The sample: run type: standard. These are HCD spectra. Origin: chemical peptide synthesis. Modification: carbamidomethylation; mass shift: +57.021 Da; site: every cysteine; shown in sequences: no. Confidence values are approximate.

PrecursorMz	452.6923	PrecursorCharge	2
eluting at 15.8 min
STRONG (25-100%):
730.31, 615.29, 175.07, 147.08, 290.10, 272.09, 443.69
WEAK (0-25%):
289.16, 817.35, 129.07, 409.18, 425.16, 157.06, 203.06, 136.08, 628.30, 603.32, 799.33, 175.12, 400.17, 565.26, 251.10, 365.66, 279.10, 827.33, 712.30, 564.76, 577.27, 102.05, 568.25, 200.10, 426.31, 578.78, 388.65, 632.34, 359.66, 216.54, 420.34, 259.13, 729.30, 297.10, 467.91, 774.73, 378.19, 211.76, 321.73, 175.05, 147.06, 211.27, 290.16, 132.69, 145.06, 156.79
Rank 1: SSDYYNR [95%]
Cleavages seen: 5 of 6
Assigned peaks: 136.08 -> immonium Y; 147.08 -> a2; 157.06 -> b2-H2O; 175.07 -> b2; 175.12 -> y1; 203.06 -> int(SD); 251.10 -> int(DY-CO); 272.09 -> b3-H2O; 279.10 -> int(DY); 289.16 -> y2; 290.10 -> b3; 365.66 -> y5^2; 409.18 -> y6^2; 443.69 -> precursor-H2O^2; 615.29 -> y4; 712.30 -> y5-H2O; 730.31 -> y5; 799.33 -> y6-H2O; 817.35 -> y6